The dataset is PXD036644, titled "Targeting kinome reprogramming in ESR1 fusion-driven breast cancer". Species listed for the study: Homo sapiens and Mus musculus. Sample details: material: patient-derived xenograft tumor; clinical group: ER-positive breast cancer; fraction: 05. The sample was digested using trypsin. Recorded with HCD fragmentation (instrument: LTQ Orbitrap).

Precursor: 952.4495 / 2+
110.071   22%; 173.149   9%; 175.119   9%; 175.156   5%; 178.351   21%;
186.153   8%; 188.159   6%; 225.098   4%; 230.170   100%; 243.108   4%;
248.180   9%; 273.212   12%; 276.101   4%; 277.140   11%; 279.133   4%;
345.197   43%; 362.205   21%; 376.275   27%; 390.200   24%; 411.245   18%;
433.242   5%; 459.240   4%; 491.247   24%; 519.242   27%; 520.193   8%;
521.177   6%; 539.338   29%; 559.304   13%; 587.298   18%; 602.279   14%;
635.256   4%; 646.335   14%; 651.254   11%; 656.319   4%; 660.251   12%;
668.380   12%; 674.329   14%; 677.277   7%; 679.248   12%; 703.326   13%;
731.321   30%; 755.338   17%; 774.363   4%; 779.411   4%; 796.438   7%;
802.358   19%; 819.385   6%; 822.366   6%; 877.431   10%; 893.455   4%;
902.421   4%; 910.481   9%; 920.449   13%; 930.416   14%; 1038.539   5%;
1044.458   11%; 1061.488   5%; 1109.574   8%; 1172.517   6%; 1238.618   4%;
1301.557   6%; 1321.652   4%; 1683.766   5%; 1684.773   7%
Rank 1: (+229.16)-C(+57.02)EM(+15.99)EAQNQEYK(+229.16)
Confidence: 99%
Calculated mass: 1902.8857 Da
Cleavages seen: 10 of 10
Protein match: Keratin, type I cytoskeletal 15 (KRT15, P19012)
Protein's organism: Homo sapiens
Observed mass: 1902.884 Da
Interpreted peaks: [(230.17, "cleaved tag"), (362.21, "a1"), (376.28, "y1"), (390.20, "b1"), (491.25, "a2"), (519.24, "b2"), (539.34, "y2"), (602.28, "b3-64"), (668.38, "y3"), (731.32, "b4-64"), (779.41, "y4-17"), (796.44, "y4"), (802.36, "b5-64"), (893.46, "y5-17"), (910.48, "y5"), (920.45, "parent-64(2+)"), (930.42, "b6-64"), (1038.54, "y6"), (1044.46, "b7-64"), (1109.57, "y7"), (1172.52, "b8-64"), (1238.62, "y8"), (1301.56, "b9-64"), (1321.65, "y9-64")]